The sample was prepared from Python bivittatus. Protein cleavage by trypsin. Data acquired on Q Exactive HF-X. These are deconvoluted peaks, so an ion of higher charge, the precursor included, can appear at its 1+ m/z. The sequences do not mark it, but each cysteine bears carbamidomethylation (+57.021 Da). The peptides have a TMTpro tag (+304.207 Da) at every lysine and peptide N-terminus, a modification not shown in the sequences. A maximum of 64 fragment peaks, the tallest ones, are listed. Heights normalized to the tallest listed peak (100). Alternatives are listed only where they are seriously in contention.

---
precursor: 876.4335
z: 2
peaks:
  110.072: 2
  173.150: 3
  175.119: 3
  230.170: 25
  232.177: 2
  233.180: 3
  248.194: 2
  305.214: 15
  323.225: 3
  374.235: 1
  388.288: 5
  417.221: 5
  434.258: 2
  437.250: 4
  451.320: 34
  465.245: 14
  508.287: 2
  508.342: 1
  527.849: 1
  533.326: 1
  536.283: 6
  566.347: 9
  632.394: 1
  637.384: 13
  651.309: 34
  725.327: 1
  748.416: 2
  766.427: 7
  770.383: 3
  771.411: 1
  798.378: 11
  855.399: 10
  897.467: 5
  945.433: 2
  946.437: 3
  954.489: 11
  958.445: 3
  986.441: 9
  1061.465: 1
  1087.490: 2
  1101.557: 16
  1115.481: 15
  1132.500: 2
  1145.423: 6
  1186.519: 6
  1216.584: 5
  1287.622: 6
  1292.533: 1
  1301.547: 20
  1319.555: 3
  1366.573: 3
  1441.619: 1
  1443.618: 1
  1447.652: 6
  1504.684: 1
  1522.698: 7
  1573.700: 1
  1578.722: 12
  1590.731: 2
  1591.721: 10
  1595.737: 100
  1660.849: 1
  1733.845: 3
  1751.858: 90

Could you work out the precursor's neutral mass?
1750.852 Da, the result of (m/z minus 1.00728) times 2.

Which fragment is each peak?
451.320 y1 | 566.347 y2 | 637.384 y3 | 766.427 y4 | 897.467 y5 | 954.489 y6 | 1101.557 y7 | 1216.584 y8 | 1287.622 y9 | 465.245 b1 | 536.283 b2 | 651.309 b3 | 798.378 b4 | 855.399 b5 | 986.441 b6 | 1115.481 b7 | 1186.519 b8 | 1301.547 b9 | 748.416 y4-H2O | 437.250 a1 | 508.287 a2 | 770.383 a4 | 958.445 a6 | 1087.490 a7 | 1751.858 precursor | 305.214 intact tag

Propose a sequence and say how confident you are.
CADFGMEADK (0.99)